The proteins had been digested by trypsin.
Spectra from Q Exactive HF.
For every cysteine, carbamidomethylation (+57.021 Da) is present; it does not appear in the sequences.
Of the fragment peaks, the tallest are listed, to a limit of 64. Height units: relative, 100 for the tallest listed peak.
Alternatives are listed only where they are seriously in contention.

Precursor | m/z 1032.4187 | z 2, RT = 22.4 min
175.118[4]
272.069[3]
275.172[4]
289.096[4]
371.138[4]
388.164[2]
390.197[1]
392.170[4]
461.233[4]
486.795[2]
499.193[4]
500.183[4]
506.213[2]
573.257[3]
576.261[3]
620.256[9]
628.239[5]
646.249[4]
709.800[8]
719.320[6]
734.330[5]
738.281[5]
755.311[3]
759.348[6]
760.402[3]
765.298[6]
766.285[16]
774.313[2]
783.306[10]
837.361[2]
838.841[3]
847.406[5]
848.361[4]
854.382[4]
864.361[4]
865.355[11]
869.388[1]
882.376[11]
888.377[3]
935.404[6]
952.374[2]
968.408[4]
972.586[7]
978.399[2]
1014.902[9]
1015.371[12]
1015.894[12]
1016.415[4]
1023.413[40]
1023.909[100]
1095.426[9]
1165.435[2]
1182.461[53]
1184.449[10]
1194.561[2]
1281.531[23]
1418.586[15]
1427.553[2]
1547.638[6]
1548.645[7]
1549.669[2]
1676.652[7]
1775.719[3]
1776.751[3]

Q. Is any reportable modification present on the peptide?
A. Nope.

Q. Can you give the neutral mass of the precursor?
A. M = (m/z − 1.00728) × 2 = 2062.823 Da.

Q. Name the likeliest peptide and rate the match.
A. QCVEEHVSCSEVNNCGR, very high, 99%

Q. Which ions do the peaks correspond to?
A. {"175.118": "y1", "272.069": "b2-NH3", "289.096": "b2", "371.138": "b3-NH3", "388.164": "b3", "392.170": "y3", "499.193": "b4-H2O", "500.183": "b4-NH3", "506.213": "y4", "620.256": "y5", "628.239": "b5-H2O", "646.249": "b5", "709.800": "y12²⁺", "719.320": "y6", "755.311": "a6", "765.298": "b6-H2O", "766.285": "b6-NH3", "774.313": "y13²⁺", "783.306": "b6", "838.841": "y14²⁺", "848.361": "y7", "854.382": "a7", "864.361": "b7-H2O", "865.355": "b7-NH3", "882.376": "b7", "888.377": "y15²⁺", "935.404": "y8", "952.374": "b8-NH3", "1023.413": "precursor-H2O²⁺", "1023.909": "precursor-NH3²⁺", "1095.426": "y9", "1165.435": "y10-NH3", "1182.461": "y10", "1281.531": "y11", "1418.586": "y12", "1427.553": "b12-NH3", "1547.638": "y13", "1548.645": "y13 isotope", "1676.652": "y14", "1775.719": "y15"}

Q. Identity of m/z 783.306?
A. At m/z 783.306 the ion is b6, which denotes the first 6 residues (QCVEEH), charge 1+.

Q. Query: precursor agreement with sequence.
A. The computed m/z is 1032.4200; the error is therefore -1.3 ppm.

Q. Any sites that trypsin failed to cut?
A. It has none.

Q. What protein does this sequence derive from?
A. Nidogen (A0A7M7Q578), residues 974 to 990; it is shared, with other genes numbering 2.